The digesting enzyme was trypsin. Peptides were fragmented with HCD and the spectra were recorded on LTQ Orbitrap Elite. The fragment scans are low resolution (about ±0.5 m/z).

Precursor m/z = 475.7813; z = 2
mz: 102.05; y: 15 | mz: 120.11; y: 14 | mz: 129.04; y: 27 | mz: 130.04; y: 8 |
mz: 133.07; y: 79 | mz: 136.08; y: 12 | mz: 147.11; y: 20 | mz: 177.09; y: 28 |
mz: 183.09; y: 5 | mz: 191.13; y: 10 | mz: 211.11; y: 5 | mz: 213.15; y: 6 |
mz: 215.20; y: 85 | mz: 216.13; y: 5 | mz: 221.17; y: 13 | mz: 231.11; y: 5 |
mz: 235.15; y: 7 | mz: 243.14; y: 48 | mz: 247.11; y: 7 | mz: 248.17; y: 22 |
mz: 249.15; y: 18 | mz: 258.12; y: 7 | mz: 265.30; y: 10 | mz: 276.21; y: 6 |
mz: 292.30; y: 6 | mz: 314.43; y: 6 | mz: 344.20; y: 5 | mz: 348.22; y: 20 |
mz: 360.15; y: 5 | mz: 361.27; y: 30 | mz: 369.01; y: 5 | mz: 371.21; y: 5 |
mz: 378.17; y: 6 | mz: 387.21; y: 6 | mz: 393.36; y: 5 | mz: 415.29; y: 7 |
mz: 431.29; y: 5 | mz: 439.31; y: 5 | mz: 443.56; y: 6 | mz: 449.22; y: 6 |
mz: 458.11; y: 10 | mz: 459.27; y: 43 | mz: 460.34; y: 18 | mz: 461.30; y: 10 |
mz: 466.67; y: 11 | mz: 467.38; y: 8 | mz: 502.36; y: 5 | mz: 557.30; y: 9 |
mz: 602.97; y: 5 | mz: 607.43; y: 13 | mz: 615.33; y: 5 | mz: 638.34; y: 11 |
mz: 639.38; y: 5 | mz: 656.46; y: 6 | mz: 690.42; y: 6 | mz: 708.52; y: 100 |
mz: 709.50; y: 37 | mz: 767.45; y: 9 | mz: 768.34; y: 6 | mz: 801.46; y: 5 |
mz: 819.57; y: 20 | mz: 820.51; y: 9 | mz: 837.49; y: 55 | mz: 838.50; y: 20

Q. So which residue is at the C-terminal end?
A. Lysine (K)

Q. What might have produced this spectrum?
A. IETFVLTK
Chance of being right: 0.99

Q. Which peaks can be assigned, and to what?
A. 120.11 (immonium F); 129.04 (y1-18); 147.11 (y1); 215.20 (a2); 231.11 (y2-17); 243.14 (b2); 248.17 (y2); 361.27 (y3); 460.34 (y4); 466.67 (p-18^2); 607.43 (y5); 690.42 (y6-18); 708.52 (y6); 709.50 (y6 iso1); 819.57 (y7-18); 820.51 (y7-18 iso1); 837.49 (y7); 838.50 (y7 iso1)

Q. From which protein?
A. ATP phosphoribosyltransferase regulatory subunit (hisZ, B8I5U8, Ruminiclostridium cellulolyticum), residues 364 to 371.

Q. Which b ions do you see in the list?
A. b2.

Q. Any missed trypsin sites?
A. Missed cleavages: none.